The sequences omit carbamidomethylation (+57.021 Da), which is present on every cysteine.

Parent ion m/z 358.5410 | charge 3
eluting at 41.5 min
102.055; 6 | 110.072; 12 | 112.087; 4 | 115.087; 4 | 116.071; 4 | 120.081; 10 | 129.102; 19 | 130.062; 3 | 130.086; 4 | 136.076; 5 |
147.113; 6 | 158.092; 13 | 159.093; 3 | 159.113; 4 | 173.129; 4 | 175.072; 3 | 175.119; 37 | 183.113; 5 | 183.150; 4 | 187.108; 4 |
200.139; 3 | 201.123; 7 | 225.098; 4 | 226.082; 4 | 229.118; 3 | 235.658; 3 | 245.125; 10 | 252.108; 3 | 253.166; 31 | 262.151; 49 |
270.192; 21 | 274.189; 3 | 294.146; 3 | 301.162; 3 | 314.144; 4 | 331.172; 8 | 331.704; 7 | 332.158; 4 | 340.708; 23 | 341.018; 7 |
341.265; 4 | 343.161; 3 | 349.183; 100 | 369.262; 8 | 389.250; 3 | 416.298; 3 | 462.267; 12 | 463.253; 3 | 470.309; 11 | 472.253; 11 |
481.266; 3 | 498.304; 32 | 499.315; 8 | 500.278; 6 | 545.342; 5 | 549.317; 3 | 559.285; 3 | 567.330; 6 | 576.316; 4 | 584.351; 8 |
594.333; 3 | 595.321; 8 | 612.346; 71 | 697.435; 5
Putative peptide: LRVENLSSR (prob. 0.99)
Formula: C44H80N16O15; Monoisotopic mass: 1072.5989 Da; Precursor mass error: +2.1 ppm; Backbone bonds with an ion: 7 of 8; Source protein: RRM domain-containing protein (DPMN_096810, A0A9D4L936); Location: 144-152; Measured neutral mass: 1072.601 Da; Residues the ladder does not order: L1-R2
Peak labels: 349.183 [y3+], 612.346 [b5+], 262.151 [y2+], 175.119 [y1+], 498.304 [b4+], 253.166 [b2-NH3+], 270.192 [b2+], 158.092 [y1-NH3+], 462.267 [y4+], 472.253 [y8-NH3++], 470.309 [a4+], 245.125 [y2-NH3+], 584.351 [a5+], 369.262 [b3+], 595.321 [b5-NH3+], 331.172 [y3-H2O+], 201.123 [internal LS], 102.055 [imm(E)], 183.113 [internal LS-H2O], 576.316 [y5+], 341.265 [a3+], 112.087 [imm(R-NH3)], 173.129 [internal LS-CO], 332.158 [y3-NH3+], 559.285 [y5-NH3+], 594.333 [b5-H2O+], 229.118 [internal VE], 175.072 [internal SS], 343.161 [internal VEN]

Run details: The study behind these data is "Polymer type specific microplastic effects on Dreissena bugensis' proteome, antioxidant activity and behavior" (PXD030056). The material is from Dreissena rostriformis bugensis. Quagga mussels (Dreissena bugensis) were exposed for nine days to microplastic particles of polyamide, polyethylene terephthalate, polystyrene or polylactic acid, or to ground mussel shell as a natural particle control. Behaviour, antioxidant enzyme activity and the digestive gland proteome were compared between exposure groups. Conditions of this sample: material: digestive gland. Proteolytic enzyme: trypsin. Measurements were performed with Q Exactive HF-X as the instrument.